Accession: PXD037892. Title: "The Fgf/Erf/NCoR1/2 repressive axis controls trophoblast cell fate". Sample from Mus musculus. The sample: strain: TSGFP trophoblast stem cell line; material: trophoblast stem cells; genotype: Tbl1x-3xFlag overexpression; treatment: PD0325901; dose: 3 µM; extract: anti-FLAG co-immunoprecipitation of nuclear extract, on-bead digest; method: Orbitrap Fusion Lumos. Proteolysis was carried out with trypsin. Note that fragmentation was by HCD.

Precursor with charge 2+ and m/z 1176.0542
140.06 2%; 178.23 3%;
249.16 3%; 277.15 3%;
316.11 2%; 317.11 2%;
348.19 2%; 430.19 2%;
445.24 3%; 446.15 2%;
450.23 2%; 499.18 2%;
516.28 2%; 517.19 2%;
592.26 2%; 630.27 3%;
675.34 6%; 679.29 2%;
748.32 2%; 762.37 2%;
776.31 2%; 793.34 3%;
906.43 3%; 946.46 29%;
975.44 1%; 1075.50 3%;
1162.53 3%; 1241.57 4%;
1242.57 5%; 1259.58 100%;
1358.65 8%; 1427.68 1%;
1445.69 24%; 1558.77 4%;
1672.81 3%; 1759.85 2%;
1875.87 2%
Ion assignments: 249.16 -> a2, 277.15 -> b2, 316.11 -> internal AED, 317.11 -> internal DSN, 348.19 -> b3, 430.19 -> internal DSNI, 446.15 -> internal EDSN, 450.23 -> y4, 592.26 -> b5, 675.34 -> y6, 679.29 -> b6, 762.37 -> y7, 776.31 -> b7-NH3, 793.34 -> b7, 906.43 -> b8, 946.46 -> y9, 975.44 -> b9-H2O, 1075.50 -> y10, 1162.53 -> y11, 1241.57 -> y12-H2O, 1242.57 -> y12-H2O isotope, 1259.58 -> y12, 1358.65 -> y13, 1427.68 -> y14-H2O, 1445.69 -> y14, 1558.77 -> y15, 1672.81 -> y16, 1759.85 -> y17
Peptide matches:
1) YLAEDSNISVPSEPSSPQSSTR | 0.99
Modified residues: none
Elemental formula: C98H155N27O40
Calculated mass: 2350.0925 Da
Intensity explained: 92%
Backbone bonds with an ion: 14 of 21
Residues the ladder does not order: Y1-L2, E4-D5, P14-S15, P17-Q18, S19-R22